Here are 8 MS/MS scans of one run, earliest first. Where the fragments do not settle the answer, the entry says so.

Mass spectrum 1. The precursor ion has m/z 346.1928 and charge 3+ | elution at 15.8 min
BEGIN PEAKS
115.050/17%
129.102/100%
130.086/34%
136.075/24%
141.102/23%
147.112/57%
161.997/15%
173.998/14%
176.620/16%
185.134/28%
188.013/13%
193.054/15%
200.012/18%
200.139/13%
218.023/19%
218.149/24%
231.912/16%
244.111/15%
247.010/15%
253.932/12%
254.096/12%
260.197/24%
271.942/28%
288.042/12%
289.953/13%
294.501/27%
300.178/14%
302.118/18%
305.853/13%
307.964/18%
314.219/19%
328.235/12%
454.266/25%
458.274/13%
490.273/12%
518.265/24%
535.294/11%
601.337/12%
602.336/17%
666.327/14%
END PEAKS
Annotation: 129.10 -> y1-H2O | 130.09 -> y1-NH3 | 147.11 -> y1 | 260.20 -> y2 | 518.27 -> y4-NH3 | 535.29 -> y4 | 602.34 -> y5-CH4SO | 666.33 -> y5
Best candidate: K(+114.04)KMQM(+15.99)LK (strong, 85%); or KK(+114.04)MQM(+15.99)LK (very weak, 10%)
Localization is not certain.
Calculated mass: 1035.5569 Da
Precursor mass error: -0.3 ppm
Explained intensity: 34%

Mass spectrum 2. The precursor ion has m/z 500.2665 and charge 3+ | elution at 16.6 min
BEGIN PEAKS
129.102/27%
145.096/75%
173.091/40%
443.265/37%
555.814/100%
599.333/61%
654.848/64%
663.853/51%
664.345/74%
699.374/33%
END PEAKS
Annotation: 129.10 -> y1-H2O | 145.10 -> a2 | 173.09 -> b2 | 443.27 -> y4 | 555.81 -> y9++ | 599.33 -> y10++ | 654.85 -> y11-H2O++ | 663.85 -> y11++ | 699.37 -> y12++
Best candidate: TAESPEAK(+114.04)KPAQK (weak, 50%); or TAESPEAKK(+114.04)PAQK (weak, 40%)
Localization is not certain.
Protein match: Titin (Ttn, A0A5K1VVQ9)
Location: 34784-34796

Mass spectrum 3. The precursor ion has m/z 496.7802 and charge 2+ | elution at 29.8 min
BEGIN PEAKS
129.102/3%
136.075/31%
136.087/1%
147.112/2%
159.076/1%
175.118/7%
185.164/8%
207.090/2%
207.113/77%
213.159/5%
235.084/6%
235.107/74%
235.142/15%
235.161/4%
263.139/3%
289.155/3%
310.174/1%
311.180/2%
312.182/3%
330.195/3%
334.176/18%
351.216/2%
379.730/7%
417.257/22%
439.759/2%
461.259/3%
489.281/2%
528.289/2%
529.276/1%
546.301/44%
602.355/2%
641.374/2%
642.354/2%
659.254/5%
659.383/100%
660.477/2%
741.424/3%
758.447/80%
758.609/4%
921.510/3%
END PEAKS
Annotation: 136.08 -> immonium Y | 175.12 -> y1 | 185.16 -> int. VL-CO | 207.11 -> a2 | 213.16 -> int. VL | 235.11 -> b2 | 235.14 -> int. YV-CO | 263.14 -> int. YV | 330.20 -> y4++ | 334.18 -> b3 | 379.73 -> y5++ | 417.26 -> y2 | 461.26 -> y6++ | 528.29 -> y3-H2O | 529.28 -> y3-NH3 | 546.30 -> y3 | 641.37 -> y4-H2O | 642.35 -> y4-NH3 | 659.38 -> y4 | 741.42 -> y5-NH3 | 758.45 -> y5 | 921.51 -> y6
Best candidate: AYVLEK(+114.04)R (very strong, 99%)
Calculated mass: 991.5451 Da
Precursor mass error: +0.8 ppm
Explained intensity: 91%
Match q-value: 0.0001
Protein match: Titin (Ttn, A2ASS6)
Location: 22295-22301

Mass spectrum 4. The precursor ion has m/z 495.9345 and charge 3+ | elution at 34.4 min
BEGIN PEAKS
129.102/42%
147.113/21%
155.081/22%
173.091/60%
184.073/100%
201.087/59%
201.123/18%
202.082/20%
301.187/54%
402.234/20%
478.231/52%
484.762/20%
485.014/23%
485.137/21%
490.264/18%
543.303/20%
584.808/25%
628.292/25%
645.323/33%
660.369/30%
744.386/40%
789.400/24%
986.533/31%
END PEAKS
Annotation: 129.10 -> y1-H2O | 147.11 -> y1 | 155.08 -> int. PG | 173.09 -> a2 | 201.09 -> b2 | 201.12 -> int. VT | 301.19 -> y3 | 402.23 -> y4 | 484.76 -> y8-H2O++ | 490.26 -> prec-NH3+++ | 543.30 -> y9++ | 628.29 -> y6-NH3 | 645.32 -> y6 | 744.39 -> y7 | 986.53 -> y8
Best candidate: AEVTVK(+114.04)VQDTPGK (very strong, 99%)
Calculated mass: 1484.7835 Da
Precursor mass error: -1.2 ppm
Explained intensity: 62%
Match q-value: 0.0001
Protein match: Titin (Ttn, A2ASS6)
Location: 29831-29843

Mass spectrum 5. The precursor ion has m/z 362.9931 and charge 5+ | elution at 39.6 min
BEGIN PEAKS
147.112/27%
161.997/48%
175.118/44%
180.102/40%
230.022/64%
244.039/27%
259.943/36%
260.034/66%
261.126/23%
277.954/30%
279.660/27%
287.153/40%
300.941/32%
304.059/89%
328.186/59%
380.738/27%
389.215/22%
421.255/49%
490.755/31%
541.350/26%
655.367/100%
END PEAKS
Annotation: 175.12 -> y1 | 261.13 -> b2 | 279.66 -> y4++ | 328.19 -> y5++ | 421.26 -> y3 | 490.76 -> y8++ | 655.37 -> y5
Best candidate: LM(+15.99)TNLK(+114.04)STHPHFVR (strong, 90%)
Calculated mass: 1809.9308 Da
Precursor mass error: -0.9 ppm
Explained intensity: 37%
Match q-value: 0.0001
Protein match: Myosin-4 (Myh4, Q5SX39)
Location: 662-675

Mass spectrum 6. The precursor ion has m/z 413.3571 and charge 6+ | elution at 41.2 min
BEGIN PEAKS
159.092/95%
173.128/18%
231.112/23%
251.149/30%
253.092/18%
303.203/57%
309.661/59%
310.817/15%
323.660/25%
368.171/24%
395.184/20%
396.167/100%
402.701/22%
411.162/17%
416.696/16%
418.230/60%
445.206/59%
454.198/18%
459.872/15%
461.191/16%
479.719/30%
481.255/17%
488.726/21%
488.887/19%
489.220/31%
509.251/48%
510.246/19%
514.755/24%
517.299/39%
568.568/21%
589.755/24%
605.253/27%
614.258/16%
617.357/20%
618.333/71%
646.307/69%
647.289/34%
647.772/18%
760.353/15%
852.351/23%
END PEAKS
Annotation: 159.09 -> immonium W | 251.15 -> int. HL | 253.09 -> int. DH | 303.20 -> y3 | 323.66 -> b5-NH3++ | 395.18 -> b3-H2O | 396.17 -> b3-NH3 | 411.16 -> int. HGSE | 416.70 -> b6-NH3++ | 418.23 -> y4 | 445.21 -> b7-NH3++ | 488.73 -> b8-NH3++ | 509.25 -> b4-NH3 | 514.76 -> y10++ | 517.30 -> y5 | 589.76 -> b10-NH3++ | 646.31 -> b5-NH3 | 852.35 -> b15-NH3++
Best candidate: QFHLHWGSSDDHGSEHTVDGVK (weak, 60%)

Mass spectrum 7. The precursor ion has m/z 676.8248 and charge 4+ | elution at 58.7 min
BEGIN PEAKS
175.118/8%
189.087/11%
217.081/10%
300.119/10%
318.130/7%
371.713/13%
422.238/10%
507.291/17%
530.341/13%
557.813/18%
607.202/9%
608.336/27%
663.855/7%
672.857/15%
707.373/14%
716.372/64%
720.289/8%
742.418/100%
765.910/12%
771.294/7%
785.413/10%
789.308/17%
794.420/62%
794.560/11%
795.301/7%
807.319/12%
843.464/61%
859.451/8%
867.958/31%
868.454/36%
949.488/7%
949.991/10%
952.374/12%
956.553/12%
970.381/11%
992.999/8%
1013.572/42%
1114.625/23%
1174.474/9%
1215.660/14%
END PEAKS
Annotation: 175.12 -> y1 | 189.09 -> b2 | 217.08 -> int. SE | 300.12 -> b3-H2O | 318.13 -> b3 | 371.71 -> y6++ | 422.24 -> y7++ | 507.29 -> y9++ | 530.34 -> y4 | 557.81 -> y10++ | 607.20 -> b5 | 608.34 -> y11++ | 663.86 -> y12-H2O++ | 672.86 -> y12++ | 707.37 -> y13-H2O++ | 716.37 -> y13++ | 720.29 -> b6 | 742.42 -> y6 | 765.91 -> y14++ | 785.41 -> y15-H2O++ | 789.31 -> b7-H2O | 794.42 -> y15++ | 807.32 -> b7 | 843.46 -> y7 | 859.45 -> y16-NH3++ | 867.96 -> y16++ | 868.45 -> y16++ iso1 | 949.49 -> y17++ | 949.99 -> y17++ iso1 | 952.37 -> b8-H2O | 956.55 -> y8 | 970.38 -> b8 | 993.00 -> y18++ | 1013.57 -> y9 | 1114.63 -> y10 | 1174.47 -> b10 | 1215.66 -> y11
Best candidate: STEEC(+57.02)LSYFGVSETTGLTPDQVKR (very strong, 99%)
Calculated mass: 2703.2698 Da
Precursor mass error: +0.1 ppm
Explained intensity: 97%
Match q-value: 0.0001
Protein match: Sarcoplasmic/endoplasmic reticulum calcium ATPase 1 (Atp2a1, Q8R429)
Location: 8-31

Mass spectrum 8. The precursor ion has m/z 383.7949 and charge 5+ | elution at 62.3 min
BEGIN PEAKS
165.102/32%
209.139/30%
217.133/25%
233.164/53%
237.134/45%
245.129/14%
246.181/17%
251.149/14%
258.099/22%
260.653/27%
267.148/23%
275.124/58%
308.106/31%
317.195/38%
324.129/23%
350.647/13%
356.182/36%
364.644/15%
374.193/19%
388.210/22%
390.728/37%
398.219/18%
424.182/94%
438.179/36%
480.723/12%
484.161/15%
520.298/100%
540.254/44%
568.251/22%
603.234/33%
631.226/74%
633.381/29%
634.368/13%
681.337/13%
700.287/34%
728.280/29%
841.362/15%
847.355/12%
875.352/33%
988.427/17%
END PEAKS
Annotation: 209.14 -> int. HV-CO | 217.13 -> int. PF-CO | 237.13 -> int. HV | 245.13 -> int. PF | 246.18 -> y2 | 251.15 -> int. IH | 260.65 -> y4++ | 275.12 -> int. HH | 308.11 -> b2 | 317.20 -> y5++ | 324.13 -> int. ADH | 364.64 -> b6++ | 374.19 -> int. HHV | 388.21 -> int. IHH | 390.73 -> y6++ | 398.22 -> int. FIH | 438.18 -> b7++ | 484.16 -> int. C(+57.02)ADH | 520.30 -> y4 | 568.25 -> b9++ | 603.23 -> a5 | 631.23 -> b5 | 633.38 -> y5 | 700.29 -> a6 | 728.28 -> b6 | 847.36 -> a7 | 875.35 -> b7 | 988.43 -> b8
Best candidate: FC(+57.02)ADHPFLFFIHHVK (very strong, 99%)
Calculated mass: 1913.9399 Da
Precursor mass error: -0.9 ppm
Explained intensity: 70%
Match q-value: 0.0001

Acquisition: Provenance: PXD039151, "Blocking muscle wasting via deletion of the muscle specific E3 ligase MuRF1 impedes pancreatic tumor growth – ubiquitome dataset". The sample derives from Mus musculus. The study asks whether the muscle-specific E3 ubiquitin ligase MuRF1 is required for muscle wasting caused by pancreatic cancer. Wild-type and MuRF1 knockout mice received orthotopic KPC pancreatic tumor cells or saline (sham), and tibialis anterior muscles were collected over tumor progression. This dataset covers the ubiquitinome, measured on pooled muscle samples per group. Tibialis anterior muscles pooled per group (3-6 mice), proteins extracted and trypsin digested, diGly (K-ε-GG) peptides enriched with the PTMScan Ubiquitin Remnant Motif kit, LC-MS/MS on Orbitrap Fusion Lumos. The sample: material: tibialis anterior muscle (pooled); extract: diGly (K-ε-GG) ubiquitin remnant peptide enrichment. The digesting enzyme was trypsin. The mass spectrometer used was Orbitrap Fusion Lumos, with HCD as the fragmentation method.